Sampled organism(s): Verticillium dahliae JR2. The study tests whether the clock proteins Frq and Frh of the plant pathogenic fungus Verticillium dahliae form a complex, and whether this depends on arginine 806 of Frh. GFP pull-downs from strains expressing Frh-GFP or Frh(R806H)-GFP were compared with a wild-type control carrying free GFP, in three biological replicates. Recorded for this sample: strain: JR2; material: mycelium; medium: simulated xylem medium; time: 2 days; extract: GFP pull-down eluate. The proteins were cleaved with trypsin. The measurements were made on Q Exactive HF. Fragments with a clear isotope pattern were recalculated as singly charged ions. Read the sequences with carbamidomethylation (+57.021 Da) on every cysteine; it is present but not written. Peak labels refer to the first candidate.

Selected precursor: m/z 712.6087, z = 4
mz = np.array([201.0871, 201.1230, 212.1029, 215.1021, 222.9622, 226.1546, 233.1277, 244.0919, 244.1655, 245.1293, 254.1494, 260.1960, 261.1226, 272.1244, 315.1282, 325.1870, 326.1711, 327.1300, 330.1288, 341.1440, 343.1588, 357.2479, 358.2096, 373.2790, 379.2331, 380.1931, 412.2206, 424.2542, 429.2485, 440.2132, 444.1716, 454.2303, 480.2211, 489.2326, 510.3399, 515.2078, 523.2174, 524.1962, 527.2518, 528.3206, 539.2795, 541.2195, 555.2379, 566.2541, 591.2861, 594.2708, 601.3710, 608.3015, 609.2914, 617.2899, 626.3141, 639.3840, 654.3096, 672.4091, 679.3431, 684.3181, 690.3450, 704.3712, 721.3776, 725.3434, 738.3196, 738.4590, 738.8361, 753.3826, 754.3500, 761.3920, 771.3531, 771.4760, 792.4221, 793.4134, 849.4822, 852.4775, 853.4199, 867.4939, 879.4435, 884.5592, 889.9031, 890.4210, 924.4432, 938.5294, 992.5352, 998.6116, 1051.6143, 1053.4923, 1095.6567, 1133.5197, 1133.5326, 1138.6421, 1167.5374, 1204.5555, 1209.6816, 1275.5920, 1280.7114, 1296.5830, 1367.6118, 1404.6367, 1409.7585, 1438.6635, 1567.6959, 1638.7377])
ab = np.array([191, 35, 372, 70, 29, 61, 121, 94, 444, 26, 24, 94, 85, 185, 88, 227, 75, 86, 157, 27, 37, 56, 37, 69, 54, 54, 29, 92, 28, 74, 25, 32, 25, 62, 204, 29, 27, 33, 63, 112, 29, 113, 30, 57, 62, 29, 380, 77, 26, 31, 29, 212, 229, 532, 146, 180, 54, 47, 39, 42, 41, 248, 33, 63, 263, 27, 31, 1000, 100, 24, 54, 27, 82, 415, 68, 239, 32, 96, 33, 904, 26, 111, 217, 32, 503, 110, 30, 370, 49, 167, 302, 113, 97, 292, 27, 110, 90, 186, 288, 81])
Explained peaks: y2 260.1960, y3 373.2790, y4 510.3399, y5 639.3840, y7 867.4939, y8 938.5294, y9 1051.6143, y10 1138.6421, y11 1209.6816, y12 1280.7114, y13 1409.7585, b2 261.1226, b4 489.2326, b5 617.2899, b6 754.3500, b7 853.4199, b8 924.4432, b9 1053.4923, b9++ 527.2518, b10 1167.5374, b11 1296.5830, b12 1367.6118, b12++ 684.3181, b13 1438.6635, b14 1567.6959, b15 1638.7377, y7-H2O 849.4822, b17-H2O++ 889.9031, a2 233.1277, internal-AE 201.0871, internal-SL 201.1230, internal-DQ 244.0919, internal-EAA 272.1244, internal-AEN 315.1282, internal-PLD 326.1711, internal-AAEA 343.1588, internal-EHL 380.1931, internal-AENE 444.1716, internal-PLDQ 454.2303, internal-DQHV 480.2211, internal-PLDQH 591.2861
Best match: YPLDQHVAENEAAEAASLAEVEHLIK, confident
PTMs: none
Formula: C125H195N33O43
Precursor error: -1.0 ppm
Share of listed intensity explained: 45%
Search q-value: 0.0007
Neutral mass: 2846.406 Da